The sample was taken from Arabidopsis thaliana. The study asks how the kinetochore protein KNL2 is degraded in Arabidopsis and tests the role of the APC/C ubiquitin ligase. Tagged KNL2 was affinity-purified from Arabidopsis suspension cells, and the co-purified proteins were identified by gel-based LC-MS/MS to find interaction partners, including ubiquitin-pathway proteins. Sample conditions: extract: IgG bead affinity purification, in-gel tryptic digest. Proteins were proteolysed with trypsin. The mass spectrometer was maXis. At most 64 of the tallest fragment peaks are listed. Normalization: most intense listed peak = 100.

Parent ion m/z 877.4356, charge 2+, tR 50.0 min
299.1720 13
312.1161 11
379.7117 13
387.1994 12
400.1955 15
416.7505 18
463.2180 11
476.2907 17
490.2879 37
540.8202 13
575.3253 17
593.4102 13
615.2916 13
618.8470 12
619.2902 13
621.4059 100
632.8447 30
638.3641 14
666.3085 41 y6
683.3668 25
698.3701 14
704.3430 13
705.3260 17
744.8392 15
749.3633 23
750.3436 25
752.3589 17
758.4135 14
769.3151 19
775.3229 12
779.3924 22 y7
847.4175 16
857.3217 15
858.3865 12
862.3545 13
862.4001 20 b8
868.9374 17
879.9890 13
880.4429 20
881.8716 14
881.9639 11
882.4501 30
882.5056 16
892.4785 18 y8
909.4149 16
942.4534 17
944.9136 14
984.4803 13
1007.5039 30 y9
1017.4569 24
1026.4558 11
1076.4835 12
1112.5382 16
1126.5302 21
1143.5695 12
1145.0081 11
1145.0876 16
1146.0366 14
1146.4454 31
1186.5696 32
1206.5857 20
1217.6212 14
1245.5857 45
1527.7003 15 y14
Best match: LLSSM(ox)AQDLLGAEDFK, probability 90%
PTMs: oxidation on M5
Calculated monoisotopic mass: 1752.8604 Da
Precursor mass error: -2.1 ppm
Bond coverage: 5 of 15
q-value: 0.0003
Neutral mass: 1752.857 Da